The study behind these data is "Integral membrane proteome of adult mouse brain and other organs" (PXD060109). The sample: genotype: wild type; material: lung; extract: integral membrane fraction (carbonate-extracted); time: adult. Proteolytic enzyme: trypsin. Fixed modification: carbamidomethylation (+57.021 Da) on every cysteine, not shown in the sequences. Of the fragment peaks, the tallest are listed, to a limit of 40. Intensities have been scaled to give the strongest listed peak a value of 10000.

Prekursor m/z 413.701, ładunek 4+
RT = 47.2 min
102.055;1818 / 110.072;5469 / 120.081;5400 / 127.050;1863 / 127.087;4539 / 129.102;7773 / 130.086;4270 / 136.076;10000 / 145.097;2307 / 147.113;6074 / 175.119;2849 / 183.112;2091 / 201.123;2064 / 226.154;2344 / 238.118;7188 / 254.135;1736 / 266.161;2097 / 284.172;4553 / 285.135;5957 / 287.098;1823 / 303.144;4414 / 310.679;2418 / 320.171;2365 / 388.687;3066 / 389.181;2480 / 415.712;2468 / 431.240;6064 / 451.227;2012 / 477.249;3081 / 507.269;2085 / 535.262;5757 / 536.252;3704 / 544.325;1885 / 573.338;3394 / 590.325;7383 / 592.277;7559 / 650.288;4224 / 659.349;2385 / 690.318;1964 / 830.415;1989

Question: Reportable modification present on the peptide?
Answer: None.

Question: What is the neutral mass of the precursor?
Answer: Result 1650.775 Da; calc: (m/z − 1.00728) × 4.

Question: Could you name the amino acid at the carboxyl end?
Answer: Lysine, written K.

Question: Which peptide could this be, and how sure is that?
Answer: YRESNTAGNDIFHK (99%)

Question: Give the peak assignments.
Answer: 102.055 imm. E, 110.072 imm. H, 120.081 imm. F, 129.102 y(1)-18, 130.086 y(1)-17, 136.076 imm. Y, 147.113 y(1), 266.161 y(2)-18, 284.172 y(2), 285.135 FH internal, 287.098 GND internal, 303.144 b(2)-17, 320.171 b(2), 415.712 y(7)(2+), 431.240 y(3), 451.227 y(8)(2+), 536.252 b(4), 544.325 y(4), 650.288 b(5), 659.349 y(5), 830.415 y(7)

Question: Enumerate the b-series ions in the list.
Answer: b2, b4 and b5.

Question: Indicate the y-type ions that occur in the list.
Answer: y1, y2, y3, y4, y5, y7 and y8.

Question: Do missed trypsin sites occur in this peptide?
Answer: 1, namely after R2.

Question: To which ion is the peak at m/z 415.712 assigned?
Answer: It is y(7)(2+) at m/z 415.712: the last 7 residues (GNDIFHK), charge 2+.